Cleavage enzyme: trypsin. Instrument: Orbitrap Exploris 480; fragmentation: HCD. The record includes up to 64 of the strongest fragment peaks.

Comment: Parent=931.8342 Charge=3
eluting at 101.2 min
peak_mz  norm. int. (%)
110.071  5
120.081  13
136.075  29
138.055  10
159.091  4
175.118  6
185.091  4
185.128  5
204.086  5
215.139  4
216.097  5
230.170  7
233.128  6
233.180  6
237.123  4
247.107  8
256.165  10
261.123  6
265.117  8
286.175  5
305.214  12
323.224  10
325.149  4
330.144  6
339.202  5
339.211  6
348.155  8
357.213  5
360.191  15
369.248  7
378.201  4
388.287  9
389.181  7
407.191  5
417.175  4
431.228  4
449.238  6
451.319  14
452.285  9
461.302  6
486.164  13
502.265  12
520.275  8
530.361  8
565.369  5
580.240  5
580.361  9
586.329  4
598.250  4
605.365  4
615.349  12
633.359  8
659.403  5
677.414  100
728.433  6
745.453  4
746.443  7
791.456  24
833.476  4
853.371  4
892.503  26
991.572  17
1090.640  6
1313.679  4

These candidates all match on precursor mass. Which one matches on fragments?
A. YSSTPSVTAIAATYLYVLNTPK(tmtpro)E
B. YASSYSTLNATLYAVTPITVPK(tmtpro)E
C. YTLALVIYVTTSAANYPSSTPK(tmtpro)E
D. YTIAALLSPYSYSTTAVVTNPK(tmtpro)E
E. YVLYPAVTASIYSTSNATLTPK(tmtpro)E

D, sequence YTIAALLSPYSYSTTAVVTNPK(tmtpro)E.

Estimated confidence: firm
Assigned peaks:
136.08 → Imm-Y
185.09 → int(SP)
185.13 → int(IA)
215.14 → int(TI)
216.10 → int(TN)
233.13 → int(PY-28)
237.12 → a2
247.11 → b2-18
256.17 → int(IAA)
261.12 → int(PY)
265.12 → b2
286.18 → int(TIA)
305.21 → whole tag
330.14 → int(SPY-18)
339.21 → y3^2
348.16 → int(SPY)
357.21 → int(TIAA)
360.19 → b3-18
369.25 → int(IAAL)
378.20 → b3
431.23 → b4-18
449.24 → b4
502.27 → b5-18
520.28 → b5
530.36 → int(PK(tmtpro))
580.36 → y2
598.25 → int(PYSYS)
605.37 → a6
615.35 → b6-18
633.36 → b6
659.40 → y3-18
677.41 → y3
728.43 → b7-18
745.45 → int(TNPK(tmtpro))
746.44 → b7
791.46 → y4
833.48 → b8
892.50 → y5
991.57 → y6
1090.64 → y7